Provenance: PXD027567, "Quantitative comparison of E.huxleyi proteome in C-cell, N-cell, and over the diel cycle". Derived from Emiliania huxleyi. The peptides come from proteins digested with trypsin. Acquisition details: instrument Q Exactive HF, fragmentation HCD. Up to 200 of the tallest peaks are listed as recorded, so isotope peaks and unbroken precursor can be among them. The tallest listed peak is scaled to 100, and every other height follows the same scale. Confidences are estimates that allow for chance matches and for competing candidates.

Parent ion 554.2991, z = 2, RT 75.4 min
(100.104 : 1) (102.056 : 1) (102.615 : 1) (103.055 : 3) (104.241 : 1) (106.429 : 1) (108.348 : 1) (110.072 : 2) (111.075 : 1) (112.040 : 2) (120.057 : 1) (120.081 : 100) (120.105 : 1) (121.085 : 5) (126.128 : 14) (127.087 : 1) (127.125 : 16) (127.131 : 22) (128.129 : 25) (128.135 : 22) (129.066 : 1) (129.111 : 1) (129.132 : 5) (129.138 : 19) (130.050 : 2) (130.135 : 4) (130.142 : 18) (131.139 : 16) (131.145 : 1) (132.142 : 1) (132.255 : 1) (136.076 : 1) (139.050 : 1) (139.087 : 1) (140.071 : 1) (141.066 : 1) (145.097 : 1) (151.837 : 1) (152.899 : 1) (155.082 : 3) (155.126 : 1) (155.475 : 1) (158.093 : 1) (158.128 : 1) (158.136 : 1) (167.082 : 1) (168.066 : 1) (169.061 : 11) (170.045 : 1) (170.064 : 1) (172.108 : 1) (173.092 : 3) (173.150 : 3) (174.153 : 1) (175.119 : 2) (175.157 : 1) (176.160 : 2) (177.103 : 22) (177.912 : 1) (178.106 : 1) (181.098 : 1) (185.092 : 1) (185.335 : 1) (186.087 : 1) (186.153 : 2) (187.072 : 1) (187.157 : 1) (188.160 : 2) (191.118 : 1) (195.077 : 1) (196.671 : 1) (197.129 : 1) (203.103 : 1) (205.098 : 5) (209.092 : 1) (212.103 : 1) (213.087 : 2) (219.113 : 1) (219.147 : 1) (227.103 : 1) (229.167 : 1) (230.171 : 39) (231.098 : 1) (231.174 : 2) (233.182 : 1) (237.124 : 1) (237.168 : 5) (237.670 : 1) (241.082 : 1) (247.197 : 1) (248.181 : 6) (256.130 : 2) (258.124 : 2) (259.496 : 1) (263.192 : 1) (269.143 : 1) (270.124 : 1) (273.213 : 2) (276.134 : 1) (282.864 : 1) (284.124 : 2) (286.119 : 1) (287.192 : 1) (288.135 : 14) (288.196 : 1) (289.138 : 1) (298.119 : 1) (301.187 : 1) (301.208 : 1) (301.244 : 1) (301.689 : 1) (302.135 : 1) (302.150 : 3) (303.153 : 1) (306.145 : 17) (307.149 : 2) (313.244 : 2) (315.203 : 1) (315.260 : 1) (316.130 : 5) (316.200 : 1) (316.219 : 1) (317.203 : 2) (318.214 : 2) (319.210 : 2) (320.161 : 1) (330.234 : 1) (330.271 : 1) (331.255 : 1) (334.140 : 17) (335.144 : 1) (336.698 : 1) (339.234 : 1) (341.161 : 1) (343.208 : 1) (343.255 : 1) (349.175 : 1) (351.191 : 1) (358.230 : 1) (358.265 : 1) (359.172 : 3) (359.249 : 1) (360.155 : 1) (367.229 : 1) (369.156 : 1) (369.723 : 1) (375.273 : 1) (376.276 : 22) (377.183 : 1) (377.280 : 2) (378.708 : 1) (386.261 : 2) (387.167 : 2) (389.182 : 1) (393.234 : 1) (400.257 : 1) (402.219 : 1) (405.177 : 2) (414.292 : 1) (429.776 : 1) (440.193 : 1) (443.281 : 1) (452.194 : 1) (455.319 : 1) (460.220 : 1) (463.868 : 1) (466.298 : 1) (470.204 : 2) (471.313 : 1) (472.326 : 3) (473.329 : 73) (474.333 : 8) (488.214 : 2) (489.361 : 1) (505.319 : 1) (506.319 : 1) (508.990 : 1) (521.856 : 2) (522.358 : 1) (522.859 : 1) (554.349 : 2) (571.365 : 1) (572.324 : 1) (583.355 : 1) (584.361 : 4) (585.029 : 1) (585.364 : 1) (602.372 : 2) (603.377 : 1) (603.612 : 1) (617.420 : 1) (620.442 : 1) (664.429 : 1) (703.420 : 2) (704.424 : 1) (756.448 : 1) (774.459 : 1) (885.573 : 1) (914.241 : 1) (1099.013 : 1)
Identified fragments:
120.081: F immonium
473.329: y2
230.171: tag ion
128.129: tag reporter
128.135: tag reporter
127.131: tag reporter
376.276: y1
177.103: internal-GF-28
129.138: tag reporter
130.142: tag reporter
306.145: a3
334.140: b3
127.125: tag reporter
131.139: tag reporter
126.128: tag reporter
169.061: b2-18
474.333: y2 iso1
316.130: b3-18
205.098: internal-GF
129.132: tag reporter
121.085: F immonium iso1
584.361: y3-18
130.135: tag reporter
173.092: internal-AT
302.150: internal-FAT-18
155.082: internal-AT-18
213.087: internal-TE-18
377.280: y1 iso1
405.177: b4
231.174: tag ion iso1
307.149: a3 iso1
488.214: b5-18
602.372: y3
387.167: b4-18
703.420: y4
284.124: internal-ATE-18
219.113: internal-FA
335.144: b3 iso1
191.118: internal-FA-28
231.098: internal-TE
455.319: y2-18
187.072: b2
276.134: internal-GFA
178.106: internal-GF-28 iso1
203.103: internal-TE-28
102.056: a1
359.249: y1-17
756.448: y5-18
145.097: internal-AT-28
377.183: a4
132.142: tag reporter iso1
774.459: y5
585.364: y3-18 iso1
131.145: tag reporter
704.424: y4 iso1
227.103: internal-EP
603.377: y3 iso1
302.135: internal-ATE
358.265: y1-18
170.064: b2-18 iso1
209.092: internal-EP-18
303.153: internal-FAT-18 iso1
320.161: internal-FAT
343.208: y4-18^2+
Sequences that fit:
1) [Acetyl]-SGFATEPK[TMT6plex] (0.99)
Calculated monoisotopic mass: 1106.5811 Da
Observed mass: 1106.584 Da
Order not fixed by the main ion series: S1-G2